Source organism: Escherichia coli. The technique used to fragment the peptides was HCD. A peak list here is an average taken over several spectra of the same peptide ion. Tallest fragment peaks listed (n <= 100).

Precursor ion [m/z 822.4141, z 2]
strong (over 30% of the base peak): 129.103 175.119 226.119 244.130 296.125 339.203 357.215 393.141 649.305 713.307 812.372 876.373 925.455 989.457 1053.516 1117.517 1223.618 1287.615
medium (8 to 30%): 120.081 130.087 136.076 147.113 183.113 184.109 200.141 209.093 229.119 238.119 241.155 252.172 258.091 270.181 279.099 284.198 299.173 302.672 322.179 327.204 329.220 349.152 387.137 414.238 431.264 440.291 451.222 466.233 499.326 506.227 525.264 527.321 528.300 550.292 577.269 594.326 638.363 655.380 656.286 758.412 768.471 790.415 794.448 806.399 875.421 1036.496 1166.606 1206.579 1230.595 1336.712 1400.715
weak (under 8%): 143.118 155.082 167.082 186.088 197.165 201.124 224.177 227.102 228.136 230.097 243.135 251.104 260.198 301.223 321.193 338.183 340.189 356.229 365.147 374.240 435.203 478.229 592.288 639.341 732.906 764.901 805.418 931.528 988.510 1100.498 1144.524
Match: DKLGLQLYGGM[+15.9949]NYR (confidence 99%)
Modifications: oxidation on M11
Elemental formula: C72H114N20O22S
Monoisotopic mass: 1642.8137 Da
Share of listed intensity explained: 58%
Backbone bonds with an ion: 11 of 13
Order not fixed by the main ion series: G10-N12
Assigned peaks: Y immonium 136.076; y1 175.119; b2-H2O 226.119; b2-NH3 227.102; b2 244.130; int LGL 284.198; int GLQ 299.173; a3 329.220; y2 338.183; b3-H2O 339.203; b3-NH3 340.189; b3 357.215; b4 414.238; y3-NH3 435.203; a5 499.326; b5 527.321; y5-CH4SO 592.288; b6-NH3 638.363; y6-CH4SO 649.305; b6 655.380; y5 656.286; y6 713.307; y13-CH4SO²⁺ 732.906; y13²⁺ 764.901; b7 768.471; parent-CH4SO²⁺ 790.415; y7-CH4SO 812.372; y7 876.373; y8-CH4SO 925.455; b8 931.528; y8 989.457; y9-CH4SO 1053.516; y9-NH3 1100.498; y9 1117.517; y10-CH4SO 1166.606; y11-CH4SO 1223.618; y10 1230.595; y11 1287.615; y12-CH4SO 1336.712; y12 1400.715